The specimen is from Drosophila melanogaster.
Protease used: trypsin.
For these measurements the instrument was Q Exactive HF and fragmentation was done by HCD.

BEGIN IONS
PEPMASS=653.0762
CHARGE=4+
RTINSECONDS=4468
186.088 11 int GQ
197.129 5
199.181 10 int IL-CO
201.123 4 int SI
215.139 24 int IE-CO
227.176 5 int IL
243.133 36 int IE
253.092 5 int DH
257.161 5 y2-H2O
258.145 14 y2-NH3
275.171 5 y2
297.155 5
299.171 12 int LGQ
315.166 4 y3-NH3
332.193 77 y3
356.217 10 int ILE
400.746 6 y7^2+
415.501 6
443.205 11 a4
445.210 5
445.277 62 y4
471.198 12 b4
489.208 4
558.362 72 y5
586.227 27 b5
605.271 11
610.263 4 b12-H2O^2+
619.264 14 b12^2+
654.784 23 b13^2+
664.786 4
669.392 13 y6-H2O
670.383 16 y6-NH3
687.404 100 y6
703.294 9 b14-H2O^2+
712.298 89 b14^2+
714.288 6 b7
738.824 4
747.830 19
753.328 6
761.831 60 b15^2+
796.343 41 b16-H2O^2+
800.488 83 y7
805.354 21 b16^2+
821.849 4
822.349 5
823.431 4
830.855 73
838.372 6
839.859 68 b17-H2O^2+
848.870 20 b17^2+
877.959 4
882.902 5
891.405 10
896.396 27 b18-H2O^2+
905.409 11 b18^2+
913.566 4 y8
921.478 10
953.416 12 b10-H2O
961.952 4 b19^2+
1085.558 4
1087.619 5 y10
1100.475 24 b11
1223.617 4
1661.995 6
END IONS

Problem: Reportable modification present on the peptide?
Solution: None.

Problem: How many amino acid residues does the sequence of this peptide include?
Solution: 25 residues in total.

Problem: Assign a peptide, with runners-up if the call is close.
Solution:
  AFDHDGAGSIEHADVSSILEILGQK: very high, 99%